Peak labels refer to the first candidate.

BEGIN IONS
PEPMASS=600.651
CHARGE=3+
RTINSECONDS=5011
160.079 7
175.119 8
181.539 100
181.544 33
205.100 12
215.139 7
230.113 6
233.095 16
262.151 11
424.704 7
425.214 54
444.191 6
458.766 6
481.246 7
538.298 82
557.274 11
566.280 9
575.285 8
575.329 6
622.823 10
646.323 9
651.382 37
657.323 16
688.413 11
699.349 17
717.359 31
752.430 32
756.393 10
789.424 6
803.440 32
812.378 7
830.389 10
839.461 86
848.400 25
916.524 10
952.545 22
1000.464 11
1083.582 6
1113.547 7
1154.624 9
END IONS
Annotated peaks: 839.461 is y7, 538.298 is y4, 425.214 is y3, 651.382 is y5, 752.430 is y6, 717.359 is b8, 848.400 is b9, 952.545 is y8, 699.349 is b8-H2O, 233.095 is b2, 205.100 is a2, 557.274 is b6-H2O, 262.151 is y2, 830.389 is b9-H2O, 646.323 is b7, 1154.624 is y10, 175.119 is y1, 575.285 is b6, 215.139 is int TI, 1083.582 is y9, 230.113 is int TGA, 444.191 is b5-H2O
Rank 1: MTTGAIAAMLSTILYSR
Probability: 99%
Also possible: n/a
Monoisotopic mass: 1798.9321 Da
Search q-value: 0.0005
Source protein: Proteasome subunit beta type-1 (PSMB1, P20618)
Protein's organism: Homo sapiens
Order not fixed by the main ion series: M1-T2, T3-I6

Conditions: The sample analysed here came from Homo sapiens. The sample: treatment: in situ SDA crosslinking with UV; fraction: SEC fraction 7. Cleaved with trypsin. The instrument was Orbitrap Eclipse.